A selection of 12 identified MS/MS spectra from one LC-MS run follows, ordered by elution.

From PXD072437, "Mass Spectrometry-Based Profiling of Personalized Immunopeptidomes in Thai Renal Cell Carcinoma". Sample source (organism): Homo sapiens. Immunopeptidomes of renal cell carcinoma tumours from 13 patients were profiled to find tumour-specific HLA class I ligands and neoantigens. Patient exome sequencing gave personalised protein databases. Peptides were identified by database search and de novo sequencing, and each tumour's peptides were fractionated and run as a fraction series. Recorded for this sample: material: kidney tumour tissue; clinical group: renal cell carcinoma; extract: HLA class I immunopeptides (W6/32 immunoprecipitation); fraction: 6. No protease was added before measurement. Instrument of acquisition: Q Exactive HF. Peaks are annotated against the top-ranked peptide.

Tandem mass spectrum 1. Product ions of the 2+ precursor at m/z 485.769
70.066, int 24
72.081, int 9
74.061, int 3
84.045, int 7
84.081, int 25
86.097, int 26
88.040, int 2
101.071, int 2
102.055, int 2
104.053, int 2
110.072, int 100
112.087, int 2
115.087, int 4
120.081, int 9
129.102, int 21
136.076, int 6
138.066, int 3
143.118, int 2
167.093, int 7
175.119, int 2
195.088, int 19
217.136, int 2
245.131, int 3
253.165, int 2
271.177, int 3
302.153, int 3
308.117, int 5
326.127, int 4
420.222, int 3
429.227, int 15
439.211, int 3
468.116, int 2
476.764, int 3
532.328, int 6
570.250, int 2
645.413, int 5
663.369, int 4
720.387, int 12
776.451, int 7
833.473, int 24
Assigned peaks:
532.328	y4+
645.413	y5+
776.451	y6+
833.473	y7+
195.088	b2+
326.127	b3+
439.211	b4+
570.250	b5+
420.222	b7++
271.177	y2-NH3+
308.117	b3-H2O+
167.093	a2+
476.764	p-H2O++
217.136	internal MI-CO
245.131	internal MI
302.153	internal GMI
86.097	imm(L/I)
104.053	imm(M)
110.072	imm(H)
112.087	imm(R-NH3)
Peptide candidates:
- HGMIMLRI [99%]
Molecular formula: C42H75N13O9S2
Theoretical neutral mass: 969.5252 Da
From protein: Coatomer subunit delta (ARCN1, P48444)
Protein's organism: Homo sapiens

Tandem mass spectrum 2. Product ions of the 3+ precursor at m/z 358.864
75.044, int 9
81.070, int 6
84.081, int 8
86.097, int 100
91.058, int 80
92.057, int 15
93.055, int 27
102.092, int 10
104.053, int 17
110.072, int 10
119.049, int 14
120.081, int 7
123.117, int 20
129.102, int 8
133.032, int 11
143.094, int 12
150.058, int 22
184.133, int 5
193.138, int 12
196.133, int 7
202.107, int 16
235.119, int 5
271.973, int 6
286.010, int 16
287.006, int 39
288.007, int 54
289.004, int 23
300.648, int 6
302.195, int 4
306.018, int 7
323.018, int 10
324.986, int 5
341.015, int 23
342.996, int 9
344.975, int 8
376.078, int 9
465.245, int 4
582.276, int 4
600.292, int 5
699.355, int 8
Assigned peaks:
150.058	y1+
235.119	b2+
600.292	b5+
300.648	b5++
699.355	b6+
582.276	b5-H2O+
465.245	internal HDLV
86.097	imm(L/I)
104.053	imm(M)
110.072	imm(H)
Peptide candidates:
- HPHDLVILM [98%]
Molecular formula: C49H79N13O12S
Theoretical neutral mass: 1073.5692 Da
From protein: Tetratricopeptide repeat protein 17 (TTC17, Q96AE7)
Protein's organism: Homo sapiens

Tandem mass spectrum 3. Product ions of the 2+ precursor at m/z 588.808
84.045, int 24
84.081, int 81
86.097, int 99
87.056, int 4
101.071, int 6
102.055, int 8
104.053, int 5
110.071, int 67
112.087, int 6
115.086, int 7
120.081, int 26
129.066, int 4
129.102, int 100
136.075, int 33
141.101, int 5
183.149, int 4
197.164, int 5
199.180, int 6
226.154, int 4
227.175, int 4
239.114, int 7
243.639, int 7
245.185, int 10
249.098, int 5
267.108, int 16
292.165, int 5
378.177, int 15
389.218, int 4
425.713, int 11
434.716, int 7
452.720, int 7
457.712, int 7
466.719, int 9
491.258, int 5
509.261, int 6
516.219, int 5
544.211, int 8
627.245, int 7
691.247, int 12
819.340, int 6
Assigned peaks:
245.185	y2+
267.108	b2+
544.211	b4+
691.247	b5+
819.340	b6+
466.719	b7++
227.175	y2-H2O+
249.098	b2-H2O+
627.245	b5-CH4SO+
457.712	b7-H2O++
239.114	a2+
516.219	a4+
389.218	internal M[+15.9949]KI
84.045	imm(E-H2O)
84.081	imm(K-NH3)
86.097	imm(L/I)
87.056	imm(N)
102.055	imm(E)
104.053	imm(M)
110.071	imm(H)
136.075	imm(Y)
Peptide candidates:
- HENYM[+15.9949]KILL [99%]
Molecular formula: C53H85N13O15S
Theoretical neutral mass: 1175.6009 Da
From protein: Protein-L-isoaspartate O-methyltransferase domain-containing protein 1 (PCMTD1, Q96MG8)
Protein's organism: Homo sapiens

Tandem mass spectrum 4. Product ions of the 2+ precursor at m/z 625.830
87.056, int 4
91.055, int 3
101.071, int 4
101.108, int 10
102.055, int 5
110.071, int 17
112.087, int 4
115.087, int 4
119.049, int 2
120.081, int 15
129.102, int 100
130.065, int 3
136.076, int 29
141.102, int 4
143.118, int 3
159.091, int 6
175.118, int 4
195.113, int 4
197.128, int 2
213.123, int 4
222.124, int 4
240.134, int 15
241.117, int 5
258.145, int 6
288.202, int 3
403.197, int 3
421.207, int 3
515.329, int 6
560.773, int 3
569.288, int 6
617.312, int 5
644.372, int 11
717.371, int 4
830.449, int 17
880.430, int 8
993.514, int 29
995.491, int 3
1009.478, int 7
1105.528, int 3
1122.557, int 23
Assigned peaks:
288.202	y2+
515.329	y4+
644.372	y5+
830.449	y6+
993.514	y7+
1122.557	y8+
258.145	b2+
421.207	b3+
1105.528	y8-NH3+
240.134	b2-H2O+
241.117	b2-NH3+
403.197	b3-H2O+
101.108	a1+
617.312	p-NH3++
87.056	imm(N)
102.055	imm(E)
112.087	imm(R-NH3)
136.076	imm(Y)
159.091	imm(W)
Peptide candidates:
- KEYWENLRI [99%]
Molecular formula: C58H87N15O16
Theoretical neutral mass: 1249.6455 Da
From protein: Betaine--homocysteine S-methyltransferase 1 (BHMT, Q93088)
Protein's organism: Homo sapiens

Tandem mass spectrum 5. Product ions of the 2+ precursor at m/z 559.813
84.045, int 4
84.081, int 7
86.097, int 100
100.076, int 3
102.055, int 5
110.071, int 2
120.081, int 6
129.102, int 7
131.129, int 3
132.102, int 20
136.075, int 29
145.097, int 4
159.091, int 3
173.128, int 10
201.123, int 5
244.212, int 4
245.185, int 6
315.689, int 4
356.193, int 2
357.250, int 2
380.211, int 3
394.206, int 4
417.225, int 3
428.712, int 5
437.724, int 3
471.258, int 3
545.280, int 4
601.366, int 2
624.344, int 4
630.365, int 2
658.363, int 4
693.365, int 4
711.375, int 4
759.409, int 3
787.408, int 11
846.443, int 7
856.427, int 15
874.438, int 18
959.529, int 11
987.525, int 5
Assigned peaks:
132.102	y1+
245.185	y2+
417.225	b3+
545.280	b4+
658.363	b5+
787.408	b6+
394.206	b6++
874.438	b7+
437.724	b7++
987.525	b8+
856.427	b7-H2O+
428.712	b7-H2O++
759.409	a6+
846.443	a7+
959.529	a8+
173.128	internal SL-CO
201.123	internal SL
624.344	internal PRQLE
711.375	internal PRQLES
84.045	imm(E-H2O)
86.097	imm(L/I)
102.055	imm(E)
136.075	imm(Y)
Peptide candidates:
- YPRQLESLI [99%]
Molecular formula: C51H83N13O15
Theoretical neutral mass: 1117.6132 Da
From protein: DNA replication licensing factor MCM4 (MCM4, P33991)
Protein's organism: Homo sapiens

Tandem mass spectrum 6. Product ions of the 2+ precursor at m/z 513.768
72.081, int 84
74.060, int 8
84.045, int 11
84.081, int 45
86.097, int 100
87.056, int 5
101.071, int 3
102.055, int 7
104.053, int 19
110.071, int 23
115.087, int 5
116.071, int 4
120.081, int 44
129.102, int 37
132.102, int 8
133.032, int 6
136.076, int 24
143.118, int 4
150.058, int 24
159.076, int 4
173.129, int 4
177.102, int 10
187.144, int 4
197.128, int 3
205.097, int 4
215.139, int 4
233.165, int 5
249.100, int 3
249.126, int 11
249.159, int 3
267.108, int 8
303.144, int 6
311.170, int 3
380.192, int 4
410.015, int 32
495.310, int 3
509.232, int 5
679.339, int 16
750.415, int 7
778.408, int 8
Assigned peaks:
150.058	y1+
249.126	y2+
267.108	b2+
380.192	b3+
509.232	b4+
679.339	b6+
778.408	b7+
249.100	b2-H2O+
750.415	a7+
72.081	imm(V)
84.045	imm(E-H2O)
86.097	imm(L/I)
102.055	imm(E)
104.053	imm(M)
110.071	imm(H)
Peptide candidates:
- HELELGVVM [99%]
Molecular formula: C45H75N11O14S
Theoretical neutral mass: 1025.5216 Da
From protein: Oxaloacetate tautomerase FAHD1, mitochondrial (FAHD1, Q6P587)
Protein's organism: Homo sapiens

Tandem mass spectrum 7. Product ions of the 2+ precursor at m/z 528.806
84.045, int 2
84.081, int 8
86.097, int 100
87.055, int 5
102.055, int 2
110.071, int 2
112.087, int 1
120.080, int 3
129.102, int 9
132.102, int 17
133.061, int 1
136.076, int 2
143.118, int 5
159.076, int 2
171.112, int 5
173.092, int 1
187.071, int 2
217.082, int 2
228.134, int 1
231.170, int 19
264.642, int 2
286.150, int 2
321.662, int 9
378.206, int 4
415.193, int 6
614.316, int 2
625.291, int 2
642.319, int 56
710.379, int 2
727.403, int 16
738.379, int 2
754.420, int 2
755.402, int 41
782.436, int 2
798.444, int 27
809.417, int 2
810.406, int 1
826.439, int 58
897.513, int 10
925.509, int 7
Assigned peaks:
132.102	y1+
231.170	y2+
286.150	b2+
415.193	b3+
264.642	b4++
642.319	b5+
321.662	b5++
755.402	b6+
378.206	b6++
826.439	b7+
925.509	b8+
625.291	b5-NH3+
738.379	b6-NH3+
809.417	b7-NH3+
727.403	a6+
798.444	a7+
897.513	a8+
143.118	internal AV-CO
171.112	internal AV
228.134	internal LN
84.045	imm(E-H2O)
86.097	imm(L/I)
87.055	imm(N)
102.055	imm(E)
112.087	imm(R-NH3)
Peptide candidates:
- REELNLAVL [99%]
Molecular formula: C46H81N13O15
Theoretical neutral mass: 1055.5975 Da
From protein: Cytohesin-2 (CYTH2, Q99418)
Protein's organism: Homo sapiens

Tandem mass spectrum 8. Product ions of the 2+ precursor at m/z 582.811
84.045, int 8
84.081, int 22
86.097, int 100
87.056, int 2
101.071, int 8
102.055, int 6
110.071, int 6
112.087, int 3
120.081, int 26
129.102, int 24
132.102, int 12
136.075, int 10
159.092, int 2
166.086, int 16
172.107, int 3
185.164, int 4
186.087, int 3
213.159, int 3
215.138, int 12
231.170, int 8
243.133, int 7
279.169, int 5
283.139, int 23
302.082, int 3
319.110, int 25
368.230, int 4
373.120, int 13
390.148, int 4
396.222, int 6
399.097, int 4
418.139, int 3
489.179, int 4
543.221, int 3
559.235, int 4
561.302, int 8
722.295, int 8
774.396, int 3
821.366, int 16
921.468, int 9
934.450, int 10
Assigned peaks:
132.102	y1+
231.170	y2+
559.235	b5+
722.295	b6+
821.366	b7+
934.450	b8+
213.159	y2-H2O+
84.045	imm(E-H2O)
84.081	imm(K-NH3)
86.097	imm(L/I)
102.055	imm(E)
136.075	imm(Y)
Peptide candidates:
- KEEGDYVLVL [99%]
Molecular formula: C53H85N11O18
Theoretical neutral mass: 1163.6074 Da
From protein: Malectin (MLEC, Q14165)
Protein's organism: Homo sapiens

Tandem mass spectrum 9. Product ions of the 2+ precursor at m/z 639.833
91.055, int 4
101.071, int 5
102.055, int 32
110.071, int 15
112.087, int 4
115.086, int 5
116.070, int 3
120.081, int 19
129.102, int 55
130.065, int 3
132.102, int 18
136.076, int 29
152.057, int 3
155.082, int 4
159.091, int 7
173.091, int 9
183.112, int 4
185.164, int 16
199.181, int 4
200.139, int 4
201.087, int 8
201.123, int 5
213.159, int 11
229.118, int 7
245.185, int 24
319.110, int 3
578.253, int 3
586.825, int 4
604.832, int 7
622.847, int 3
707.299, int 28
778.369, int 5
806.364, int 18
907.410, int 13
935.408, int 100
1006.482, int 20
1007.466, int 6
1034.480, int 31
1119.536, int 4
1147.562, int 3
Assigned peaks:
132.102	y1+
245.185	y2+
578.253	b4+
707.299	b5+
806.364	b6+
935.408	b7+
1034.480	b8+
1147.562	b9+
778.369	a6+
907.410	a7+
1006.482	a8+
185.164	internal VL-CO
201.123	internal EV-CO
213.159	internal VL
229.118	internal EV
102.055	imm(E)
112.087	imm(R-NH3)
136.076	imm(Y)
Peptide candidates:
- REYEEVEVLL [99%]
Molecular formula: C57H91N13O20
Theoretical neutral mass: 1277.6503 Da
From protein: ER degradation-enhancing alpha-mannosidase-like protein 3 (EDEM3, Q9BZQ6)
Protein's organism: Homo sapiens

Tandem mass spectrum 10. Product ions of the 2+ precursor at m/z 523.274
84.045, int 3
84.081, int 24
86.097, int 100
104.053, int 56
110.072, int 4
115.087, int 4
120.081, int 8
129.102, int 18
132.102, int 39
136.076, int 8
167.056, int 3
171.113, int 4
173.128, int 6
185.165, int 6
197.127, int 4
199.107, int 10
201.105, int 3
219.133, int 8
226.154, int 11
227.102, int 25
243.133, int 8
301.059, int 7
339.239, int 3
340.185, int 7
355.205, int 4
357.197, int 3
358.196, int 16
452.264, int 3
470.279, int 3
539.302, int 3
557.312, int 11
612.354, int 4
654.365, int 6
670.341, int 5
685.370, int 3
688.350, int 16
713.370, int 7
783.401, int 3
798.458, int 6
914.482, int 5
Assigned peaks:
132.102	y1+
358.196	y3+
357.197	b3+
470.279	b4+
557.312	b5+
688.350	b6+
243.133	y2-H2O+
340.185	y3-H2O+
452.264	b4-H2O+
539.302	b5-H2O+
670.341	b6-H2O+
201.105	a2+
199.107	internal PE-CO
226.154	internal PK
227.102	internal PE
339.239	internal PKI
654.365	internal PKISMP
84.045	imm(E-H2O)
84.081	imm(K-NH3)
86.097	imm(L/I)
104.053	imm(M)
Peptide candidates:
- MPKISMPEI [99%]
Molecular formula: C46H80N10O13S2
Theoretical neutral mass: 1044.5348 Da
From protein: Neuroblast differentiation-associated protein AHNAK (AHNAK, Q09666)
Protein's organism: Homo sapiens

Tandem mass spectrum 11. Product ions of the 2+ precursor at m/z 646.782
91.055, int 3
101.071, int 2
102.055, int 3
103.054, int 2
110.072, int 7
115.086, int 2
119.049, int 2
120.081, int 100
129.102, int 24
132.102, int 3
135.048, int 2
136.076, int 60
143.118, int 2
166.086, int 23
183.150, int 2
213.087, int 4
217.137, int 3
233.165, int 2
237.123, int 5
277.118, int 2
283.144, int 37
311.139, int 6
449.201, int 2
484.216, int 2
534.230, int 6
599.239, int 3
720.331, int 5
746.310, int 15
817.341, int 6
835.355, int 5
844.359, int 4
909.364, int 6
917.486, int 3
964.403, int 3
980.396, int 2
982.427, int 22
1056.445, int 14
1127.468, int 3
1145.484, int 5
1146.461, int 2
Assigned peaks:
166.086	y1+
237.123	y2+
449.201	y4+
720.331	y6+
835.355	y7+
982.427	y8+
1145.484	y9+
311.139	b2+
844.359	b6+
1056.445	b8+
1127.468	b9+
817.341	y7-H2O+
964.403	y8-H2O+
283.144	a2+
213.087	internal DP
484.216	internal DRDP
534.230	internal FDRD
120.081	imm(F)
136.076	imm(Y)
Peptide candidates:
- FYFDRDPDAF [99%]
Molecular formula: C62H77N13O18
Theoretical neutral mass: 1291.5510 Da
From protein: Voltage-gated potassium channel regulatory subunit KCNF1 (KCNF1, Q9H3M0)
Protein's organism: Homo sapiens

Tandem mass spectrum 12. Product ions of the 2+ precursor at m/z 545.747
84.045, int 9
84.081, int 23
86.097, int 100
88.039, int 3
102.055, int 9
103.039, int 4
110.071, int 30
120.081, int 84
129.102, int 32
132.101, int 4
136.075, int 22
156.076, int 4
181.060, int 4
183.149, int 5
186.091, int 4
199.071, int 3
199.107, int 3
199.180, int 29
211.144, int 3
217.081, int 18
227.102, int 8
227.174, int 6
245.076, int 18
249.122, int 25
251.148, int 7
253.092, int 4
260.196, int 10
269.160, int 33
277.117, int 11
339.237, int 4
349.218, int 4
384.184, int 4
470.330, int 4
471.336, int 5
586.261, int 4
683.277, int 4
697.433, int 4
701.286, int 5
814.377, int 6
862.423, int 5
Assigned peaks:
132.101	y1+
269.160	y2+
384.184	y3+
586.261	y5+
701.286	y6+
814.377	y7+
277.117	b2+
251.148	y2-H2O+
683.277	y6-H2O+
249.122	a2+
253.092	internal DH
84.045	imm(E-H2O)
86.097	imm(L/I)
88.039	imm(D)
102.055	imm(E)
110.071	imm(H)
120.081	imm(F)
Peptide candidates:
- FELDAMDHL [99%]
Molecular formula: C48H71N11O16S
Theoretical neutral mass: 1089.4801 Da